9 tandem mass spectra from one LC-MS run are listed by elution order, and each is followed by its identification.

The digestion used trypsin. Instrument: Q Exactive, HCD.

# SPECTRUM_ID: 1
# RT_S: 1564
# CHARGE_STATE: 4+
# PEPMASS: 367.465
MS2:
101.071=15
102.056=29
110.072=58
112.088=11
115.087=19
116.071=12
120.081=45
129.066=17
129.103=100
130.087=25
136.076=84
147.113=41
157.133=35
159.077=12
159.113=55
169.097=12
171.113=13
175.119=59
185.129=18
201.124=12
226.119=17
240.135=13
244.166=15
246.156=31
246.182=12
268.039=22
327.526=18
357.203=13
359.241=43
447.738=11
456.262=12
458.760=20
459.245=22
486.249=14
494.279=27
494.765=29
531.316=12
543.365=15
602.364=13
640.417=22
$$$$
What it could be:
1) TPQKEDKPAILAR	high
Peaks accounted for: imm. Q at 101.071, imm. E at 102.056, imm. R-NH3 at 112.088, a2 at 171.113, y1 at 175.119, y2 at 246.156, y3 at 359.241, y5 at 543.365, y6 at 640.417

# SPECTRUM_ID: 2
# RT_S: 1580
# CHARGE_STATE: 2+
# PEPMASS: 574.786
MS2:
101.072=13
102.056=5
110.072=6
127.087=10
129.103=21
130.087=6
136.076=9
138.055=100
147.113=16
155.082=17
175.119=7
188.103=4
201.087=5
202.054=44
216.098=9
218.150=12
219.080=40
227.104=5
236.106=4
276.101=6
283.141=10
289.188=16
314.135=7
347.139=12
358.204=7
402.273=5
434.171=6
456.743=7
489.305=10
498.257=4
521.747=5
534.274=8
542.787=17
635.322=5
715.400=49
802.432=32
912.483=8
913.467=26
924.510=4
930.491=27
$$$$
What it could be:
1) AM[+15.9949]QSPESIAAK	very high
Peaks accounted for: imm. Q at 101.072, imm. E at 102.056, y1-H2O at 129.103, y1-NH3 at 130.087, y1 at 147.113, b2-CH4SO at 155.082, internal-QS-CO at 188.103, internal-QS at 216.098, y2 at 218.150, b2 at 219.080, internal-PE at 227.104, internal-M[+15.9949]Q at 276.101, b3-CH4SO at 283.141, y3 at 289.188, internal-SPE at 314.135, b3 at 347.139, y7^2 at 358.204, y4 at 402.273, b4 at 434.171, y9-H2O^2 at 456.743, y5 at 489.305, internal-PESIA at 498.257, p-CH4SO^2 at 542.787, y7 at 715.400, y8 at 802.432, y9-H2O at 912.483, y9-NH3 at 913.467, y9 at 930.491

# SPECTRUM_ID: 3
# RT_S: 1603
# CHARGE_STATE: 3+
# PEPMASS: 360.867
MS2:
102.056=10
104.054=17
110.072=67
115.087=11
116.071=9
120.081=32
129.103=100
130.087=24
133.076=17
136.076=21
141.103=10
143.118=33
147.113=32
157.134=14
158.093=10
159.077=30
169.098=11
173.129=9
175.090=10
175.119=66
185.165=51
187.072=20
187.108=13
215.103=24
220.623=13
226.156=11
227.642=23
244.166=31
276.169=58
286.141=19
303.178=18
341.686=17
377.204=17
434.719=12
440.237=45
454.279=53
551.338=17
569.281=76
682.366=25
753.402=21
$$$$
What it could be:
1) IVDAIEHQR	very high
Peaks accounted for: imm. E at 102.056, imm. H at 110.072, y1-NH3 at 158.093, internal-DA-CO at 159.077, y1 at 175.119, a2 at 185.165, internal-DA at 187.072, internal-VD-CO at 187.108, internal-VD at 215.103, y3^2 at 220.623, internal-VDA at 286.141, y2 at 303.178, y5^2 at 341.686, y6^2 at 377.204, y7^2 at 434.719, y3 at 440.237, y4 at 569.281, y5 at 682.366, y6 at 753.402

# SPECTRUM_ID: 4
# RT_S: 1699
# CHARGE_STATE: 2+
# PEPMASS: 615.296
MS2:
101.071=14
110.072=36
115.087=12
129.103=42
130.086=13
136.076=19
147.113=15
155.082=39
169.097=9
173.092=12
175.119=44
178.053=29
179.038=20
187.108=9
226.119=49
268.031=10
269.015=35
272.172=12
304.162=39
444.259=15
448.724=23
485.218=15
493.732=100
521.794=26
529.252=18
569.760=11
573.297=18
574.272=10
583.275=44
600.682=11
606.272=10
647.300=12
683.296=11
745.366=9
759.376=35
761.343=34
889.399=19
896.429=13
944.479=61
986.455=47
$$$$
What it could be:
1) ATAPQNLDDER	very high
Peaks accounted for: imm. Q at 101.071, b2-H2O at 155.082, internal-AP at 169.097, b2 at 173.092, y1 at 175.119, b3-H2O at 226.119, y2 at 304.162, y8-NH3^2 at 485.218, y8^2 at 493.732, y9^2 at 529.252, y5 at 647.300, internal-PQNLDD at 683.296, y6 at 761.343, y7 at 889.399, y8 at 986.455

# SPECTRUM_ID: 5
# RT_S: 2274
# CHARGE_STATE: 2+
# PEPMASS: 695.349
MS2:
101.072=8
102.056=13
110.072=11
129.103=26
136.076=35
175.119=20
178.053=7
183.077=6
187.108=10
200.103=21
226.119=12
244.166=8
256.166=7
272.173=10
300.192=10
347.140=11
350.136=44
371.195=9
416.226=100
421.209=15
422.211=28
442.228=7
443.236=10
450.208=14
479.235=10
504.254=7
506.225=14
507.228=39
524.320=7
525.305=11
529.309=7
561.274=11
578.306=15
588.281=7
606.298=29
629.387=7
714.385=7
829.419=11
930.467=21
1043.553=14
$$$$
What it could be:
1) AQM[+15.9949]LTDNAIPGSR	very high
Peaks accounted for: imm. Q at 101.072, y1 at 175.119, b2-NH3 at 183.077, b2 at 200.103, b3 at 347.140, y4 at 416.226, y5 at 529.309, b5 at 561.274, y7 at 714.385, y8 at 829.419, y9 at 930.467, y10 at 1043.553

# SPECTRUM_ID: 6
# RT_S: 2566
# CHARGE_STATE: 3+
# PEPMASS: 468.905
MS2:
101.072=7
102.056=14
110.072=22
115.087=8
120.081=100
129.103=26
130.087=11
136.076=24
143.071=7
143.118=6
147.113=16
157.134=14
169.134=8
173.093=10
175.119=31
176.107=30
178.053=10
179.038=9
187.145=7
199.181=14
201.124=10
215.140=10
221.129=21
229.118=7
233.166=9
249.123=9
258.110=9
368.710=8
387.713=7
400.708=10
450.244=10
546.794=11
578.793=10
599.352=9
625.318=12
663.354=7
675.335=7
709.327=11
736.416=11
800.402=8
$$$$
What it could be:
1) FTAADVHM[+15.9949]EVLR	high
Peaks accounted for: imm. E at 102.056, imm. H at 110.072, imm. F at 120.081, internal-TA at 173.093, y1 at 175.119, internal-EV-CO at 201.124, a2 at 221.129, internal-EV at 229.118, b2 at 249.123, internal-AAD at 258.110, y6-CH4SO^2 at 368.710, y6^2 at 400.708, y7^2 at 450.244, y10-CH4SO^2 at 546.794, y10^2 at 578.793, y5-CH4SO at 599.352, y5 at 663.354, y6 at 800.402

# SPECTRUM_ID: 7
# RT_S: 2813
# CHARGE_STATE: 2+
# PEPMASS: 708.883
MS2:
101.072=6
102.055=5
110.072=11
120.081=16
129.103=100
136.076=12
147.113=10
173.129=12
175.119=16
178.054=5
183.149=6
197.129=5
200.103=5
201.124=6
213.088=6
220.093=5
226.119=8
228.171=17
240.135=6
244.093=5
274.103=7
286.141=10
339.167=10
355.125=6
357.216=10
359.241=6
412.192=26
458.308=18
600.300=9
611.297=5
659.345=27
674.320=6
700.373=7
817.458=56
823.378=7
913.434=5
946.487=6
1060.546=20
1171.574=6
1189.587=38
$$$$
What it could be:
1) VKENEPFDVALR	very high
Peaks accounted for: imm. E at 102.055, imm. F at 120.081, y1 at 175.119, b2 at 228.171, internal-EN at 244.093, internal-DVA at 286.141, b3 at 357.216, y3 at 359.241, y4 at 458.308, b5 at 600.300, y11^2 at 659.345, p-NH3^2 at 700.373, y7 at 817.458, y9 at 1060.546, y10-H2O at 1171.574, y10 at 1189.587

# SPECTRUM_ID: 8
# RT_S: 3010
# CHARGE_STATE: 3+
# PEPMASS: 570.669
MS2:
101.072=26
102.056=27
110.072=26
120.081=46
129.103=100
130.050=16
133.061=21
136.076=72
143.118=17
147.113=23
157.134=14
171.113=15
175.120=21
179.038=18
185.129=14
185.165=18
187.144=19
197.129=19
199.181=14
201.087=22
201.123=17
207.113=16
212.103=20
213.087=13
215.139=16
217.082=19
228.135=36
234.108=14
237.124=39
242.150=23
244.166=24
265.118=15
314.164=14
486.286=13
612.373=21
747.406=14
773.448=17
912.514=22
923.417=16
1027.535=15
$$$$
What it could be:
1) AGVITLKDPTNALATPK	high
Peaks accounted for: a2 at 101.072, y1-H2O at 129.103, y1 at 147.113, b3 at 228.135, y2 at 244.166, y9 at 912.514, y10 at 1027.535

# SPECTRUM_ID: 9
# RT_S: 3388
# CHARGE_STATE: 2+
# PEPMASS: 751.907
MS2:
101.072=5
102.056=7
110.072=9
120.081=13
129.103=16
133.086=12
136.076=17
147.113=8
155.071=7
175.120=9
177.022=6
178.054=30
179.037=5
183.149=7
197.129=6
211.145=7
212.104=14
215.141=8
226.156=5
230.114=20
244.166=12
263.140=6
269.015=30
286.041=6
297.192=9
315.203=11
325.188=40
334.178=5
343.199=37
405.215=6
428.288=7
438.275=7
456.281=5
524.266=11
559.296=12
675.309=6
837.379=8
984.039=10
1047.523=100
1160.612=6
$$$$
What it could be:
1) GATLIPLYDQGQAR	high
Peaks accounted for: a2 at 101.072, imm. Y at 136.076, y1 at 175.120, internal-IP-CO at 183.149, internal-TL-H2O at 197.129, internal-IP at 211.145, b3-H2O at 212.104, internal-TL at 215.141, b3 at 230.114, a4 at 315.203, b4-H2O at 325.188, b4 at 343.199, a5 at 428.288, b5-H2O at 438.275, b5 at 456.281, y9^2 at 524.266, y5 at 559.296, y9 at 1047.523, y10 at 1160.612